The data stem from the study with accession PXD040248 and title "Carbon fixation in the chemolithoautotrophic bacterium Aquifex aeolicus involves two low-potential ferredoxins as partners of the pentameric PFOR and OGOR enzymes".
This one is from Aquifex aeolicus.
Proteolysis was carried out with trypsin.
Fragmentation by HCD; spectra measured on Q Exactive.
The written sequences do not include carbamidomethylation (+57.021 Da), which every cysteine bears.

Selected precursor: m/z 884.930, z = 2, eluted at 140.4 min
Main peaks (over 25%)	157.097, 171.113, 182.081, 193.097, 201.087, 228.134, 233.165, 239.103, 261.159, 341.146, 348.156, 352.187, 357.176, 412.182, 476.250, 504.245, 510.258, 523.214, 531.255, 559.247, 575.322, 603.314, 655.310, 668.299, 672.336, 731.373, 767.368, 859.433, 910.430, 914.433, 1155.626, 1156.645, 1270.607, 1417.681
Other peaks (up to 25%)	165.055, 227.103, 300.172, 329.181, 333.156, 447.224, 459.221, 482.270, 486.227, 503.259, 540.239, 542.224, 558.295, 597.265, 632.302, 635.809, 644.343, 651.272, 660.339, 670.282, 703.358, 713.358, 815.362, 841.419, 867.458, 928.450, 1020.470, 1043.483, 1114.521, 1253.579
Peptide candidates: {"GVAEFVGAQPENAFLGY": "99%"}
Modifications: none | Formula: C82H117N19O25 | Explained intensity: 67% | Cleavages seen: 12 of 16 | From protein: Glutaredoxin-like protein (gua, O66753) | Position in protein: 198-214 | Taxon: Aquifex aeolicus | Order taken from the database: G1-V2, P10-A13
Ions assigned:
| m/z | ion |
|---|---|
| 157.097 | b2 |
| 171.113 | internal VA |
| 182.081 | y1 |
| 201.087 | internal AE |
| 227.103 | internal PE |
| 228.134 | b3 |
| 233.165 | internal FL-28 |
| 239.103 | y2 |
| 261.159 | internal FL |
| 329.181 | a4 |
| 333.156 | internal NAF |
| 341.146 | internal PEN |
| 348.156 | internal AEF |
| 352.187 | y3 |
| 357.176 | b4 |
| 412.182 | internal PENA |
| 447.224 | internal VAEF |
| 476.250 | a5 |
| 504.245 | b5 |
| 559.247 | internal PENAF |
| 575.322 | a6 |
| 603.314 | b6 |
| 660.339 | b7 |
| 672.336 | internal PENAFL |
| 713.358 | b8-18 |
| 731.373 | b8 |
| 841.419 | b9-18 |
| 859.433 | b9 |
| 910.430 | y8 |
| 1020.470 | y9-18 |
| 1253.579 | b13-17 |
| 1270.607 | b13 |
| 1417.681 | b14 |